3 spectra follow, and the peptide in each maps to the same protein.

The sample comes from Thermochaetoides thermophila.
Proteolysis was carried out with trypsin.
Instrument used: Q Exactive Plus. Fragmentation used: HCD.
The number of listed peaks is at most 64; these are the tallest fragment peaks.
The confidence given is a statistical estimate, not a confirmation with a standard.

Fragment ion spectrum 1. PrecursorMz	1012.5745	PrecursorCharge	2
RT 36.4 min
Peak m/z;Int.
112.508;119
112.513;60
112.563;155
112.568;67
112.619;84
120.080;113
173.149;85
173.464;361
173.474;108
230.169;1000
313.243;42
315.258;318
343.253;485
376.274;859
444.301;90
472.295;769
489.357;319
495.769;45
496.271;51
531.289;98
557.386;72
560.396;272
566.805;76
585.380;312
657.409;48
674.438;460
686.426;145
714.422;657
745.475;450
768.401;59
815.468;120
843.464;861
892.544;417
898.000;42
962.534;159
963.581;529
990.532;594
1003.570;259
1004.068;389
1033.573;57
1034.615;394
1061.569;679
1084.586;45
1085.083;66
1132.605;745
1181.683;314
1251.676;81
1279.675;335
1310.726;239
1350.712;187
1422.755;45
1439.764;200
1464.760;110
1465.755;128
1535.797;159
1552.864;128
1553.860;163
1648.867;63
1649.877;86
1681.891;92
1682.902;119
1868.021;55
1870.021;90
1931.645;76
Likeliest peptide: (tmt)-IELEEFAAFANALK(tmt) [firm]
Peak labels:
tag ion 230.169
b5 843.464
y1 376.274
b2 472.295
b8 1132.605
b7 1061.569
b4 714.422
b6 990.532
y7 963.581
b1 343.253
y4 674.438
y5 745.475
y6 892.544
y8 1034.615
p-17^2 1004.068
b9 1279.675
y2 489.357
a1 315.258
y9 1181.683
b3 585.380
y3 560.396
p-18^2 1003.570
y10 1310.726
y11 1439.764
b10 1350.712
y12 iso1 1553.860
a6 962.534
b12 1535.797
a4 686.426
y12 1552.864
b11 iso1 1465.755
a5 815.468
y13 iso1 1682.902
immonium F 120.080
b11 1464.760
y13 1681.891
a2 444.301
b13 iso1 1649.877
a9 1251.676
a3 557.386
b13 1648.867
a7 1033.573
y4-17 657.409
y11-17 1422.755

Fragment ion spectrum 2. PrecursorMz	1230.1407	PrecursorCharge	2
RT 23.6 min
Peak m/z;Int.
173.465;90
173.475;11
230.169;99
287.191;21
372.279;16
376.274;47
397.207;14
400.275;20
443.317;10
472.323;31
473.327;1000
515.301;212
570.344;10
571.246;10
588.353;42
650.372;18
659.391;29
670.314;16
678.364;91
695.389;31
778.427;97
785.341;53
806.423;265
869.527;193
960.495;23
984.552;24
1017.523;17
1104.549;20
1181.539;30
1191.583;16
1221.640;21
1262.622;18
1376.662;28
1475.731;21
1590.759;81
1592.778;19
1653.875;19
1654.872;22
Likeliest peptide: (tmt)-GLDYQPGGSSANVDPLADPK(tmt) [firm]
Peak labels:
y2 473.327
b5 806.423
b3 515.301
y6 869.527
tag ion 230.169
a5 778.427
b4 678.364
b14 1590.759
y1 376.274
y3 588.353
y4 659.391
b12 1376.662
y7 984.552
b7 960.495
y15 iso1 1654.872
b1 287.191
b13 1475.731
b2 400.275
b9 1104.549
y15 1653.875
a4 650.372
b11 1262.622
b8 1017.523
a2 372.279
b10 1191.583
int DPLA 397.207
y3-18 570.344

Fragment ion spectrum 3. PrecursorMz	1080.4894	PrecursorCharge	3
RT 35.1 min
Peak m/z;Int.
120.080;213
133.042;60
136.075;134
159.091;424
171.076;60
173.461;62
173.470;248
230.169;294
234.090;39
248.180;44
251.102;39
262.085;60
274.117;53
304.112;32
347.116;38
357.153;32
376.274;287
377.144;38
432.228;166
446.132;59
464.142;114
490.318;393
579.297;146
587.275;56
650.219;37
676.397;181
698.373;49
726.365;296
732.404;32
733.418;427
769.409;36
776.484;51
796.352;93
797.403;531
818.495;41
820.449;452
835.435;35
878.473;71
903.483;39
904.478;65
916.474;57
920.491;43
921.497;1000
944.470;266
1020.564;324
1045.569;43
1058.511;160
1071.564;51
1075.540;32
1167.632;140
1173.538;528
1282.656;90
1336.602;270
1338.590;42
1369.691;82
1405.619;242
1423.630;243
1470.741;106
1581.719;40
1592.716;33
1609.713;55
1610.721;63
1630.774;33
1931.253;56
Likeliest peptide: (tmt)-SDFFAFNDYSWC(cam)TSDFVTSGWNK(tmt) [good]
Peak labels:
y6 921.497
b5 797.403
b8 1173.538
y5 820.449
y4 733.418
immonium W 159.091
y2 490.318
y7 1020.564
b4 726.365
tag ion 230.169
y1 376.274
b9 1336.602
b6 944.470
b10 1423.630
b10-18 1405.619
immonium F 120.080
y3 676.397
b2 432.228
b7 1058.511
b3 579.297
y8 1167.632
immonium Y 136.075
int C(cam)TSD 464.142
y11 1470.741
y9 1282.656
y10 1369.691
y6-17 904.478
b11 iso1 1610.721
immonium C(cam) 133.042
int C(cam)T 262.085
a6 916.474
b11 1609.713
int SW 274.117
a4 698.373
a11 1581.719
int C(cam)T-28 234.090
y6-18 903.483
int YS 251.102
int WC(cam) 347.116
int FND 377.144
a5 769.409
y12 1630.774
int TSD 304.112

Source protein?
1,3-beta-glucanosyltransferase (CTHT_0035460, G0S6S8, Chaetomium thermophilum).

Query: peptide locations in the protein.
GLDYQPGGSSANVDPLADPK (53-72), SDFFAFNDYSWCTSDFVTSGWNK (226-248), IELEEFAAFANALK (324-337).

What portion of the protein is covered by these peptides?
Residue count: 57 covered of 453 total (13%).